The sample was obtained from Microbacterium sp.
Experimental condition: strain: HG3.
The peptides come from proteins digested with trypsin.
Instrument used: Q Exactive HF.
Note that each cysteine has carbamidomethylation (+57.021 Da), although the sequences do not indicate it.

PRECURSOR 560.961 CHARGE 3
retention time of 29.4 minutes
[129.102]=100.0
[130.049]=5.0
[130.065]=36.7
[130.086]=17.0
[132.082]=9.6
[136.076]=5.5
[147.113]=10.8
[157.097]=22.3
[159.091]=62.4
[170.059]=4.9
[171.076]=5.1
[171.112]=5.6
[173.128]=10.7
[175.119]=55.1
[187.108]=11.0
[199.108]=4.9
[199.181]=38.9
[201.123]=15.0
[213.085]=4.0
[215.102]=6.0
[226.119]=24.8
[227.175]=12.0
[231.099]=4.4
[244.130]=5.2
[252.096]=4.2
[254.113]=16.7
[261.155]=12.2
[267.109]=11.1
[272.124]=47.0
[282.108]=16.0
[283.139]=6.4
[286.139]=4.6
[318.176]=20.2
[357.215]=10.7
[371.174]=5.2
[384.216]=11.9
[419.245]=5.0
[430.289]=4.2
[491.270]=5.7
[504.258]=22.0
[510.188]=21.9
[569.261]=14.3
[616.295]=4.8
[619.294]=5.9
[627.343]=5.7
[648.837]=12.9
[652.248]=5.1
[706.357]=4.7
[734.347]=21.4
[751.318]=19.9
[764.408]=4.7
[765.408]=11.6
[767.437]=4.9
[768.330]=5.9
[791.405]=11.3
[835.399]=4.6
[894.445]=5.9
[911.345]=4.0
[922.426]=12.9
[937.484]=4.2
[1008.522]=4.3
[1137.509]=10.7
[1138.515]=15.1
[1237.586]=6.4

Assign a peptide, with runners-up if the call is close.
1) VGDLTVDVDAHEVRR, probability 99%

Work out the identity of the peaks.
* 129.102 = a2
* 157.097 = b2
* 175.119 = y1
* 244.130 = a3
* 254.113 = b3-H2O
* 272.124 = b3
* 286.139 = int(GDL)
* 384.216 = y6++
* 430.289 = y3
* 491.270 = y8++
* 648.837 = y11++
* 791.405 = y14++